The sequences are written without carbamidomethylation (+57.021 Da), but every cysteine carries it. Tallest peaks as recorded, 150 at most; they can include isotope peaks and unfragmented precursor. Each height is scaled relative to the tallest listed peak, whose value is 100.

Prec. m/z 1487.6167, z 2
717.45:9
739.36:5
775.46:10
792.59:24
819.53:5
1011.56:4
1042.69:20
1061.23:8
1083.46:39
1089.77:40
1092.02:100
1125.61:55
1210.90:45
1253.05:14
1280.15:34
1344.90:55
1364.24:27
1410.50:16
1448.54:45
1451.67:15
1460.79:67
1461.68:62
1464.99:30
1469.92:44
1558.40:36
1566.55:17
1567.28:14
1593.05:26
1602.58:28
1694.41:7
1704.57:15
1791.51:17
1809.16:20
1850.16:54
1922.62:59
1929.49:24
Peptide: (pyro)-QSSYSQQPYNNQGQQQNM(ox)ESSGSQGGR
Posterior probability: 90%
Mods: cyclisation to pyroglutamate on the N-terminus and oxidation on M18 | Precursor error: +0.3 ppm | Bond coverage: 6 of 26 | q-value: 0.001 | Protein match: TATA-binding protein-associated factor 2N (TAF15, Q92804) | Position in protein: 75-101 | Species: Homo sapiens | Precursor neutral mass: 2973.219 Da | Order not fixed by the main ion series: Q1-Q7, P8-Y9, N11-Q12, G13-Q16, M18-R27
Ion assignments:
1011.56: y10
1125.61: y11
1566.55: y15
1809.16: y17
1922.62: y18
1092.02: y20++
792.59: b7
1850.16: b16
717.45: y8-H2O
775.46: b7-NH3

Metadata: The biological source of the sample is Homo sapiens. Sample conditions: strain: MCF-7; material: cells; extract: immunoprecipitate, in-gel trypsin digest. Proteins were digested with trypsin. The fragment scans are low resolution (about ±0.5 m/z).